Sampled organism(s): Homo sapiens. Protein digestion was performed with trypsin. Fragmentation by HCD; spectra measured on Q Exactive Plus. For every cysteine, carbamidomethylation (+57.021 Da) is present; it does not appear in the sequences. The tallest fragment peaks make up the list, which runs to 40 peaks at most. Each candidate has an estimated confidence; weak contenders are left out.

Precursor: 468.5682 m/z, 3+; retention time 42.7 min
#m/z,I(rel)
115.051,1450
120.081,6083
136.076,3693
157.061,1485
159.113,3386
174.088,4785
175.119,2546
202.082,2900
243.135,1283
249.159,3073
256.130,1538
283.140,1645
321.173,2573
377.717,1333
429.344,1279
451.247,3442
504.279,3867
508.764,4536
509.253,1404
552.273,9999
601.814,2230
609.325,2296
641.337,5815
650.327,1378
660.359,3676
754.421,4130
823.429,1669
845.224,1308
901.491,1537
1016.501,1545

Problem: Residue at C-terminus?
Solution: Arginine, written R.

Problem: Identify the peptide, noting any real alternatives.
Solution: NSVSN[+0.9840]FLHSLER
Conf.: secure, 99%

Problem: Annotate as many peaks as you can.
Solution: y1+ 175.119, y4+ 504.279, y5+ 641.337, y5++ 321.173, y6+ 754.421, y6++ 377.717, y7+ 901.491, y7++ 451.247, y8+ 1016.501, y8++ 508.764, y9++ 552.273, y10++ 601.814, b2+ 202.082, b3-H2O+ 283.140, a2+ 174.088, internal LE 243.135, Imm-F 120.081

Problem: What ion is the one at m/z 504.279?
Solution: The peak at m/z 504.279 comes from y4+, that is, the last 4 residues (SLER), charge 1+.

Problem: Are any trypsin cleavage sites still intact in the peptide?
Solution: Zero.

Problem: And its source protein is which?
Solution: Acetyl-CoA carboxylase 1 (ACACA, Q13085), residues 646 to 657.

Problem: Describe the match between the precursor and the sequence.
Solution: Theoretical m/z 468.5686; mass error -0.9 ppm.